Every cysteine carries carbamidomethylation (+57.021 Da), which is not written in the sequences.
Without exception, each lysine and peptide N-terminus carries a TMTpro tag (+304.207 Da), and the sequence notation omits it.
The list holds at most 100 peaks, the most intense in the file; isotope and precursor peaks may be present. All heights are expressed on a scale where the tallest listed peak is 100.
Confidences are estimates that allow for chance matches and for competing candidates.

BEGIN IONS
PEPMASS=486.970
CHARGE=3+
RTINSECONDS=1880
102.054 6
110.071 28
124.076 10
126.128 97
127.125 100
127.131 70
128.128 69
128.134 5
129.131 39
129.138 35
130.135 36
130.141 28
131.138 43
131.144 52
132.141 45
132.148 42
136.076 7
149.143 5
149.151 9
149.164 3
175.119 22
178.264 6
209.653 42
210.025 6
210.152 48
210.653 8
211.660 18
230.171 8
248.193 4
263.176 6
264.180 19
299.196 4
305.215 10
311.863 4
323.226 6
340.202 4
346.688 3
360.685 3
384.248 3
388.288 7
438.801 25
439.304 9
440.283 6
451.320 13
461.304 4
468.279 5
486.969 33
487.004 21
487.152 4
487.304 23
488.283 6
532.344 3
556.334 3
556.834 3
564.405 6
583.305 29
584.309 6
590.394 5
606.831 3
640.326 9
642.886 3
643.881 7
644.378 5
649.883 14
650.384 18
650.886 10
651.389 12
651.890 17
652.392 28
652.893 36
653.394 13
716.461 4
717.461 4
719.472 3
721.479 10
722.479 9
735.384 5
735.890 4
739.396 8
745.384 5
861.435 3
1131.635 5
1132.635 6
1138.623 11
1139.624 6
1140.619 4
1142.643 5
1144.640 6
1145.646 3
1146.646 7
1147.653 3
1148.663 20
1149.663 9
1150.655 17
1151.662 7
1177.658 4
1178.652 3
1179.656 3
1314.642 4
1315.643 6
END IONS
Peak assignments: y1 +R (175.119) | y5^2 (438.801) | b1 +Y (468.279) | b2 +D (583.305) | b3 +G (640.326) | b4 +V (739.396) | y2-17 (590.394) | a1 (440.283) | precursor^3 (486.969) | imm Y (136.076) | tag ion (305.215) | reporter (126.128) | reporter (127.125) | reporter (127.131) | reporter (128.128) | reporter (128.134) | reporter (129.131) | reporter (129.138) | reporter (130.135) | reporter (130.141) | reporter (131.138) | reporter (131.144) | reporter (132.141) | reporter (132.148) | y5^2 M+1 (439.304) | precursor^3 M+1 (487.304) | b2 M+1 (584.309)
Candidate peptides:
1) YDGVIKR	0.99
PTMs: only the fixed ones; Elemental formula: C54[13C]14H113N13[15N]4O17; Matched intensity: 56%; Bonds covered: 5 of 6; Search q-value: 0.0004; Taxon: Mus musculus

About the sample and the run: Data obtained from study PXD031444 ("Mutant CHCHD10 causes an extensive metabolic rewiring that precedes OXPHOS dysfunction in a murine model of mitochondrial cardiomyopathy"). Species of origin: Mus musculus. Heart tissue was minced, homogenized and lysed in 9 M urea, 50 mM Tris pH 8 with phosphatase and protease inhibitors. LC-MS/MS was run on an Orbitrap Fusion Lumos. Digestion enzyme: trypsin. Spectra were acquired by HCD fragmentation; the instrument was Orbitrap Fusion Lumos.